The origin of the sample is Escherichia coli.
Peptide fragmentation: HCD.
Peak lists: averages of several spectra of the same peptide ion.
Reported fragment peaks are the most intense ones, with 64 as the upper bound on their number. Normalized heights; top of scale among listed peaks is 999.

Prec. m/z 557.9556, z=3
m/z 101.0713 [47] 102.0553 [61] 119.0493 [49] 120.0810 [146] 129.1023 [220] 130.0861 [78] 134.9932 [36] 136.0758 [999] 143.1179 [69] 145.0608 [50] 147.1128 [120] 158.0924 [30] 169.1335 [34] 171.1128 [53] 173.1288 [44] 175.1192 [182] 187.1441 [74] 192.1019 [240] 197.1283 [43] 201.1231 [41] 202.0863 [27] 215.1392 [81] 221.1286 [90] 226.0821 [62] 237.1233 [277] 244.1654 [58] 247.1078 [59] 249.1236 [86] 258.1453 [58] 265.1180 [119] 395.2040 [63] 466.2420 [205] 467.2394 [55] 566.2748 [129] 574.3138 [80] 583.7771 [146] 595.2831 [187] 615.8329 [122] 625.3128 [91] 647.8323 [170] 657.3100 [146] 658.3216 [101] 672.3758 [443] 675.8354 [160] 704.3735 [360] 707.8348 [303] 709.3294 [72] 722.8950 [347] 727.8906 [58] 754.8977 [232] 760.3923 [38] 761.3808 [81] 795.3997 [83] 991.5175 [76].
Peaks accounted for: y1 = 175.1192, y3 = 395.2040, y4 = 466.2420, y5 = 595.2831, y7 = 795.3997, y9 = 991.5175, y10^2 = 574.3138, y11^2 = 647.8323, y12^2 = 704.3735, y13^2 = 754.8977, b2 = 265.1180, y1-17 = 158.0924, y11-64^2 = 615.8329, y12-64^2 = 672.3758, y13-64^2 = 722.8950, b2-18 = 247.1078, a2 = 237.1233, int. PV-28 = 169.1335, int. SI-28 = 173.1288, int. TI-28 = 187.1441, int. PV = 197.1283, int. SI = 201.1231, int. TI = 215.1392, imm. E = 102.0553, imm. Y = 136.0758, y4 iso1 = 467.2394
Potential peptides: {"YTIM[Oxidation]RPVSIEAGYR": "99%"}
Modifications: oxidation on M4
Elemental formula: C74H118N20O22S
Monoisotopic mass: 1670.8450 Da
Explained intensity: 61%
Bond coverage: 10 of 13
From protein: Outer membrane protein YfaZ (yfaZ, P76471)
Position in protein: 140-153
Residues whose order the peaks leave open: P6-V7, S8-I9, G12-Y13